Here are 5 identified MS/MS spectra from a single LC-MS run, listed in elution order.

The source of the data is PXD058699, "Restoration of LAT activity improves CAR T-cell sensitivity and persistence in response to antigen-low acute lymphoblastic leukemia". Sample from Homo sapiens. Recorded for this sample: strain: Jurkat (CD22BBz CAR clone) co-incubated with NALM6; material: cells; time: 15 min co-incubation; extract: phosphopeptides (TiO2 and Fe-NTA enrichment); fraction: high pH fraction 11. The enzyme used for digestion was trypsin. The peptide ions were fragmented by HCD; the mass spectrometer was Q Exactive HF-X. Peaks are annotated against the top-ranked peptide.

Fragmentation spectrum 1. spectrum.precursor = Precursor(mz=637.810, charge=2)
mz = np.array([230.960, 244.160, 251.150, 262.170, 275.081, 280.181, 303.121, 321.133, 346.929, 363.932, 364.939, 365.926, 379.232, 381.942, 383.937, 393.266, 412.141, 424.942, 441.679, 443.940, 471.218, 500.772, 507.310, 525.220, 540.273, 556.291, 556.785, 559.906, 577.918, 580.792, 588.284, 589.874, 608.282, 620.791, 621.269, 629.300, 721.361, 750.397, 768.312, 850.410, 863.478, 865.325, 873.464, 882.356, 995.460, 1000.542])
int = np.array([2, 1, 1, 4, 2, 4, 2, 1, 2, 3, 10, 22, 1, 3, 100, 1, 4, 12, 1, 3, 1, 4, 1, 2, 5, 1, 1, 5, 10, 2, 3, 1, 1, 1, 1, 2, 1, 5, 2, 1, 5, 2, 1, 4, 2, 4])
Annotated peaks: {"y2": 280.181, "y3": 393.266, "y4": 507.310, "y6": 750.397, "y7": 863.478, "y8": 1000.542, "y8^2": 500.772, "y9^2": 580.792, "b2": 275.081, "b3": 412.141, "b4": 525.220, "b6": 768.312, "b7": 882.356, "b7^2": 441.679, "y2-H2O": 262.170, "b7-NH3": 865.325, "parent-NH3^2": 629.300}
Best match: NC(+57.02)HLNENIEK(+4.03) - 0.99
Share of listed intensity explained: 19%

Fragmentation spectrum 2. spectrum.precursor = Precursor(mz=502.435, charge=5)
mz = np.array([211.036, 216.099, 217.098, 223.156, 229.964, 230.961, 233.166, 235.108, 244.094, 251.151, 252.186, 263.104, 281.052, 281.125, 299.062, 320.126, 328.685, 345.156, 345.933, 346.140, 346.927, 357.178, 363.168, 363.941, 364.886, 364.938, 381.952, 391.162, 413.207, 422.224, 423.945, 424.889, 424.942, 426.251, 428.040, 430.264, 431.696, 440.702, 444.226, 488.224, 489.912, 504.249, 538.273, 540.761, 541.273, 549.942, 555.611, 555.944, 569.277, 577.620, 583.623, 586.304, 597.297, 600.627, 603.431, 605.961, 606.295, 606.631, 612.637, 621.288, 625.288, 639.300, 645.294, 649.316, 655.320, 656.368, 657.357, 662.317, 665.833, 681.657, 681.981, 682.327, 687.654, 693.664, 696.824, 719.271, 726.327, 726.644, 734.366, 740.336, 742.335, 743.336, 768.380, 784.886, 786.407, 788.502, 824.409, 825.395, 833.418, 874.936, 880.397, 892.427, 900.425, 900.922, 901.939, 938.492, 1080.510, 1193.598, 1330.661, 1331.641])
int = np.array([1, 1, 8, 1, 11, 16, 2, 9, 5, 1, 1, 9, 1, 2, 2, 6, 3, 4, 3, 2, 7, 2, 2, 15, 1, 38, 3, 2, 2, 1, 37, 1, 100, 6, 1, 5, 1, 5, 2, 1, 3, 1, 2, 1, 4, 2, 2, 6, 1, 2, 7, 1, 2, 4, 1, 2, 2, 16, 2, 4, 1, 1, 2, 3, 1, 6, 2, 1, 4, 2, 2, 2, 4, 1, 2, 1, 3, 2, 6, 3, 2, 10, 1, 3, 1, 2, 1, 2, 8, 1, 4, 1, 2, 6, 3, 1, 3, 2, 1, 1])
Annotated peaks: {"y2": 252.186, "y4": 426.251, "y5": 541.273, "y7": 743.336, "y8": 880.397, "y8^2": 440.702, "y10": 1080.510, "y10^2": 540.761, "y11": 1193.598, "y11^2": 597.297, "y12": 1330.661, "y12^2": 665.833, "y12^3": 444.226, "y13^2": 734.366, "y13^3": 489.912, "y14^2": 784.886, "y15^2": 833.418, "y15^3": 555.944, "y17^3": 645.294, "y20^3": 726.327, "y22^5": 488.224, "b5": 504.249, "b7": 662.317, "y7-H2O^2": 363.168, "y8-H2O^2": 431.696, "y15-H2O^2": 824.409, "y16-H3PO4^2": 874.936}
Best match: AIFDGAST(+79.97)PTHHLSLHSDDSSTK(+4.03) - 0.95
Share of listed intensity explained: 17%

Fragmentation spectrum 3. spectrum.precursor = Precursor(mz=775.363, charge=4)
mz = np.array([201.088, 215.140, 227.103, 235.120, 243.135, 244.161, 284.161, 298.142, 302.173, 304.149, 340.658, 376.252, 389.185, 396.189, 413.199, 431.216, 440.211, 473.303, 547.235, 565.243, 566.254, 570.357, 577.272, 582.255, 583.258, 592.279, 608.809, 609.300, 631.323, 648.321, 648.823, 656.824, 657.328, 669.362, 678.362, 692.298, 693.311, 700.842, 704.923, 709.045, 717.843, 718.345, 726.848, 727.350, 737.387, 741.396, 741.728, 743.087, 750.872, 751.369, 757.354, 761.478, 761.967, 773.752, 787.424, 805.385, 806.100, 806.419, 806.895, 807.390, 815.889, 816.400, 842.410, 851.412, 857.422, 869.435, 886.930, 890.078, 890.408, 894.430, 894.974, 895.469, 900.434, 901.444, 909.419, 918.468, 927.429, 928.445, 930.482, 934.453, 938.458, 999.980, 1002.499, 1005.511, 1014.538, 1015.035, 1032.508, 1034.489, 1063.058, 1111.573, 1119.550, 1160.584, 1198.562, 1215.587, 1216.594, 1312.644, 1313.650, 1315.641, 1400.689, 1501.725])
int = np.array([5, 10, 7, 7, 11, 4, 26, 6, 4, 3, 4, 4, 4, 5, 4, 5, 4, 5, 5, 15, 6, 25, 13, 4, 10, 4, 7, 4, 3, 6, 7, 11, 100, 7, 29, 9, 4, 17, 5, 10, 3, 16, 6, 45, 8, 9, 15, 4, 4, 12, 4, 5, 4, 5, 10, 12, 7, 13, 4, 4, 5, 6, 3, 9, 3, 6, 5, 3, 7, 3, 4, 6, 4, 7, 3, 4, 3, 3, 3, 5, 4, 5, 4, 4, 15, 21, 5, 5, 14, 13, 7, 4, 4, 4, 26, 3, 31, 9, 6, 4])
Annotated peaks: {"y3": 440.211, "y4": 577.272, "y5": 692.298, "y6": 805.385, "y7": 918.468, "y8": 1032.508, "y9": 1119.550, "y10": 1216.594, "y10^2": 608.809, "y11": 1313.650, "y11^2": 657.328, "y12": 1400.689, "y12^2": 700.842, "y13": 1501.725, "y13^2": 751.369, "y14^2": 815.889, "y15^2": 851.412, "y16^2": 886.930, "y18^2": 999.980, "y24^3": 890.078, "b3": 302.173, "b4": 431.216, "y7-NH3": 901.444, "y11-H2O^2": 648.321, "y11-NH3^2": 648.823, "y14-H2O^2": 806.895, "y15-H2O^2": 842.410, "y19-H3PO4^2": 1034.489, "b3-H2O": 284.161, "b4-H2O": 413.199, "b10-H3PO4": 1002.499, "parent-H3PO4^4": 750.872, "EA internal": 201.088, "TL internal": 215.140, "PE internal": 227.103, "LE internal": 243.135, "PEA internal": 298.142, "PPSN internal": 396.189, "y14-H2O^2 isotope": 807.390, "y24^3 isotope": 890.408}
Best match: STLESEK(+4.03)PGS(+79.97)PEAAETSPPSNIIDHC(+57.02)EK(+4.03) - 0.98
Share of listed intensity explained: 47%

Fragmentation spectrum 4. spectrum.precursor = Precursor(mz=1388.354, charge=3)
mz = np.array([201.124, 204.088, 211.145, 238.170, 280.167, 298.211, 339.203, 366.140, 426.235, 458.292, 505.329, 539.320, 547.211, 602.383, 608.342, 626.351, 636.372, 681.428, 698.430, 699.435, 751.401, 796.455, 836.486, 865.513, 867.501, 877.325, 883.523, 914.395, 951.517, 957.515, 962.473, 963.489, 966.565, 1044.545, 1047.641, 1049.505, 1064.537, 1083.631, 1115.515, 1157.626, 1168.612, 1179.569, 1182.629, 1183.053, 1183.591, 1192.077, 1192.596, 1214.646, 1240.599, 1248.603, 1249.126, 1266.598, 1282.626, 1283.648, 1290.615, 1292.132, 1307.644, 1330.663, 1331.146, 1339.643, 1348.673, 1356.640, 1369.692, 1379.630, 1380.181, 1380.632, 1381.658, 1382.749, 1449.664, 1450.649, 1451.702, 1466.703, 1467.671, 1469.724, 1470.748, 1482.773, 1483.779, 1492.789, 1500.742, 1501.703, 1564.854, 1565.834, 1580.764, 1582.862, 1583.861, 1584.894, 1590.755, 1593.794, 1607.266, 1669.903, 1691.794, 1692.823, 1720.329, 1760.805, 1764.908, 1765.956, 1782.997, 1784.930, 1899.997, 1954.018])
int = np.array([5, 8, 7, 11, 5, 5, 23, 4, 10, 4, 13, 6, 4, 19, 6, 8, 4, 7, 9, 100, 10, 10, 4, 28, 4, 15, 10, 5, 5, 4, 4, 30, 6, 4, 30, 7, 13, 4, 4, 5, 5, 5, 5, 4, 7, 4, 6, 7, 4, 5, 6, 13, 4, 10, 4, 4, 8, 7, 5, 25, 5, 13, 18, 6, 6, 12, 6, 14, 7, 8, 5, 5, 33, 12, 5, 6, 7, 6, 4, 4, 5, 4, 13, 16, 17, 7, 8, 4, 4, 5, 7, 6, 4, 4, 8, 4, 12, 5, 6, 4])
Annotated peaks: {"y2": 238.170, "y5": 505.329, "y6": 602.383, "y7": 699.435, "y9": 963.489, "y10": 1064.537, "y11": 1179.569, "y12": 1266.598, "y13": 1380.632, "y14": 1467.671, "y15": 1580.764, "b2": 201.124, "b5": 539.320, "b6": 626.351, "b8": 836.486, "b9": 951.517, "b10": 1083.631, "b13": 1382.749, "b15": 1582.862, "b16": 1669.903, "b17": 1782.997, "b25^2": 1292.132, "b26^2": 1348.673, "y7-H2O": 681.428, "y9-H3PO4": 865.513, "y10-H3PO4": 966.565, "y12-H3PO4": 1168.612, "y12-H2O": 1248.603, "y14-H3PO4": 1369.692, "y14-H2O": 1449.664, "y14-NH3": 1450.649, "y15-H3PO4": 1482.773, "y16-NH3": 1691.794, "b3-H2O": 280.167, "b6-H2O": 608.342, "b15-H2O": 1564.854, "b15-NH3": 1565.834, "b17-NH3": 1765.956, "b25-NH3^2": 1283.648, "PL internal": 211.145, "PLQ internal": 339.203, "PLQS internal": 426.235, "PIDK(+4.03) internal": 458.292, "PLQSPI internal": 636.372, "y15-H3PO4 isotope": 1483.779, "b15 isotope": 1583.861}
Best match: VTPLQSPIDK(+4.03)PSDSLSIGNGDNSQQISNSDTPS(+79.97)PPPGLSK(+4.03) - 0.85 or VTPLQSPIDK(+4.03)PSDSLSIGNGDNSQQISNSDT(+79.97)PSPPPGLSK(+4.03) - 0.10
Share of listed intensity explained: 60%

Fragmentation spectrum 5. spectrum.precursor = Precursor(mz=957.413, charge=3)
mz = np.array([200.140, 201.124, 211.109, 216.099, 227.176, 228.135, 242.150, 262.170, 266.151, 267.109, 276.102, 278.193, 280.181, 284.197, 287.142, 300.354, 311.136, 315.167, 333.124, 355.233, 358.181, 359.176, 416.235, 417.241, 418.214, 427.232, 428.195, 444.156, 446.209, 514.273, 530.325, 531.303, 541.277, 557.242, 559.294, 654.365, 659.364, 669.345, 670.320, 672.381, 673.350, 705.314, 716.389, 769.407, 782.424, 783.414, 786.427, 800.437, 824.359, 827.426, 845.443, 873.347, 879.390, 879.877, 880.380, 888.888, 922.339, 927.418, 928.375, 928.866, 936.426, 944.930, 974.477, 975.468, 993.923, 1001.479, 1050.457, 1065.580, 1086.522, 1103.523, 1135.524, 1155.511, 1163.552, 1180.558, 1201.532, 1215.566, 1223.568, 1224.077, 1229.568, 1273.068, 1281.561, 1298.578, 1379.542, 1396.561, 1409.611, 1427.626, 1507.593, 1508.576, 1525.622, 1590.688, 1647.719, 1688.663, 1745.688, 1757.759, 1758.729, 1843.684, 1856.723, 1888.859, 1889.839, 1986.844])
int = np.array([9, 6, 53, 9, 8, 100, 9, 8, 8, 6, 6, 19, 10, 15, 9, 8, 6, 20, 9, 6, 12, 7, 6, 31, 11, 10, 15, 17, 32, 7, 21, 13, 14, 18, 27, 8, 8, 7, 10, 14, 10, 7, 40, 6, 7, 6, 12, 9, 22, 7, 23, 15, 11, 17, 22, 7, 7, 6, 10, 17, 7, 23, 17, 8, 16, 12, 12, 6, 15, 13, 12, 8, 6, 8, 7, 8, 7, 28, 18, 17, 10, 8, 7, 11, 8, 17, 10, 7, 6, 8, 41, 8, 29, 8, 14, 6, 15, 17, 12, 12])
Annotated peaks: {"y2": 280.181, "y3": 417.241, "y4": 530.325, "y5": 659.364, "y6": 716.389, "y7": 845.443, "y8": 974.477, "y9": 1103.523, "y15": 1843.684, "y15^2": 922.339, "b2": 228.135, "b3": 315.167, "b8": 786.427, "y2-H2O": 262.170, "y7-H2O": 827.426, "y11-H3PO4": 1229.568, "y12-H3PO4": 1396.561, "y13-H3PO4": 1525.622, "y14-H3PO4": 1688.663, "y15-H3PO4": 1745.688, "y15-H3PO4^2": 873.347, "y17-H3PO4": 1986.844, "y17-H3PO4^2": 993.923, "y18-H3PO4^2": 1050.457, "y20-H3PO4^2": 1135.524, "y23-H3PO4^2": 1273.068, "b2-NH3": 211.109, "a2": 200.140, "SGM internal": 276.102, "GLI internal": 284.197, "SGMG internal": 333.124, "ILQ internal": 355.233, "GMGL internal": 359.176}
Best match: VQSGMGLILQGYES(+79.97)GS(+79.97)EEEGEIHEK(+4.03) - 0.95
Share of listed intensity explained: 42%